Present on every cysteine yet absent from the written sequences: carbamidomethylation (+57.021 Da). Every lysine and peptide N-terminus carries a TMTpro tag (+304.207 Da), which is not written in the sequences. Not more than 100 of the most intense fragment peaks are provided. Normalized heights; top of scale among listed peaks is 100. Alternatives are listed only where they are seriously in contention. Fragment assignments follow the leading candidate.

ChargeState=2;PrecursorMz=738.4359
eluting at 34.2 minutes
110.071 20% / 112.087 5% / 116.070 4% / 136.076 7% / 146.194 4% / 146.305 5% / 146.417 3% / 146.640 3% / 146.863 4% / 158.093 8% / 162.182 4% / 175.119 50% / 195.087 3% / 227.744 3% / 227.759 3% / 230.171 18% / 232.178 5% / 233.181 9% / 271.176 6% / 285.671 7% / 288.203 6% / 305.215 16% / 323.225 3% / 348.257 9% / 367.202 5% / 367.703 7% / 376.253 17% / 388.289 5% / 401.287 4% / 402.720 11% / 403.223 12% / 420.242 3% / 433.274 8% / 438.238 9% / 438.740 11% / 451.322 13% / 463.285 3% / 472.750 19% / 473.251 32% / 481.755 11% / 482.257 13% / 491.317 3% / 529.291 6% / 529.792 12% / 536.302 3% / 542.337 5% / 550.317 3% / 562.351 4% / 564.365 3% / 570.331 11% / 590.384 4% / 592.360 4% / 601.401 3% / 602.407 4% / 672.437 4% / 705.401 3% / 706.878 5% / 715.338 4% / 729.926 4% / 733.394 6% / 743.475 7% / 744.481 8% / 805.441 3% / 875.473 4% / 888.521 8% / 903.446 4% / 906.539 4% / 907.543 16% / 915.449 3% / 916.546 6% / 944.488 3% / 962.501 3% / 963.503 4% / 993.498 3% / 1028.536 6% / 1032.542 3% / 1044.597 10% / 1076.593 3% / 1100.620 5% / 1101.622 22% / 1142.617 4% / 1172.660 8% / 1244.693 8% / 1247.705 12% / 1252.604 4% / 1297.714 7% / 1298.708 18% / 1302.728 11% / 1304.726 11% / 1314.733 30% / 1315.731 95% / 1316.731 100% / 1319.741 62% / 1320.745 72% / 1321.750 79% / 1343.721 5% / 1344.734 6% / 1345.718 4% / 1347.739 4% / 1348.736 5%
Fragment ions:
- 110.071: imm(H)
- 112.087: imm(R-NH3)
- 136.076: imm(Y)
- 158.093: y1-NH3+
- 175.119: y1+
- 271.176: y2-NH3+
- 288.203: y2+
- 305.215: tag ion
- 348.257: a1+
- 376.253: b1+
- 401.287: y3+
- 402.720: b5++
- 433.274: b2+
- 438.238: b6++
- 472.750: b7-H2O++
- 481.755: b7++
- 529.291: b8-H2O++
- 542.337: a3+
- 570.331: b3+
- 601.401: y5+
- 672.437: y6+
- 705.401: a4+
- 729.926: parent-NH3++
- 733.394: b4+
- 743.475: y7+
- 875.473: b6+
- 888.521: y8-H2O+
- 906.539: y8+
- 944.488: b7-H2O+
- 962.501: b7+
- 963.503: b7+ M+1
- 1100.620: y10+
ID: AGHYAASIIIR
Certainty: firm, 99%
Modifications: only the fixed ones
Elemental formula: C61[13C]7H111N17[15N]2O17
Calculated monoisotopic mass: 1474.8581 Da
Intensity explained: 25%
Bond coverage: 10 of 10
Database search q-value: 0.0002
From protein: Adenosine kinase (ADK, P55263)
Residues the ladder does not order: none

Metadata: organism=Homo sapiens. Sample conditions: material: cells. Digest: trypsin. Peptide fragmentation: HCD.